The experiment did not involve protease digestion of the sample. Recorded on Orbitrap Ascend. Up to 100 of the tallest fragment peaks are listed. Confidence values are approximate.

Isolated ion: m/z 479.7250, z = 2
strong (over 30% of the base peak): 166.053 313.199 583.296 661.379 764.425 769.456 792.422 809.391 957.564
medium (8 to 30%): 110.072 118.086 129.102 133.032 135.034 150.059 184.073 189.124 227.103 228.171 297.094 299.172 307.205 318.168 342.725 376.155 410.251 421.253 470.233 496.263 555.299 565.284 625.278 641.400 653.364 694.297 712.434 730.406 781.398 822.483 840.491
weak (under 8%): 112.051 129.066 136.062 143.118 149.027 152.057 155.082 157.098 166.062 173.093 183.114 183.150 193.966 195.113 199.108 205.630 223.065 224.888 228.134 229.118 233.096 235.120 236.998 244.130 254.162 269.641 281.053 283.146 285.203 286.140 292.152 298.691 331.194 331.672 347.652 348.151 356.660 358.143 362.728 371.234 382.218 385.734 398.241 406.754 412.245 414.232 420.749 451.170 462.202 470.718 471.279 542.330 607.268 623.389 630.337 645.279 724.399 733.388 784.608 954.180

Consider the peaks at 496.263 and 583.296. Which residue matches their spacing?
A difference of 87.033 is observed; it matches serine (S), residue mass 87.032.

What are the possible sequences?
#1 RPGANSPEM, probability 95%

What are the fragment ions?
{"y1": 150.06, "b2": 254.16, "b6-H2O^2+": 283.15, "b6^2+": 292.15, "b7-H2O^2+": 331.67, "y3-H2O": 358.14, "y3": 376.16, "b4": 382.22, "parent-H2O^2+": 470.72, "b5": 496.26, "a6": 555.30, "b6-H2O": 565.28, "b6": 583.30, "a8": 781.40, "b8": 809.39}
Likely interfering peptide: KVKDAVQAV (2+, m/z 479.29): y1 118.09, y2 189.12, b2 228.17, b5 542.33, b6 641.40, y7 730.41, b7 769.46, b8 840.49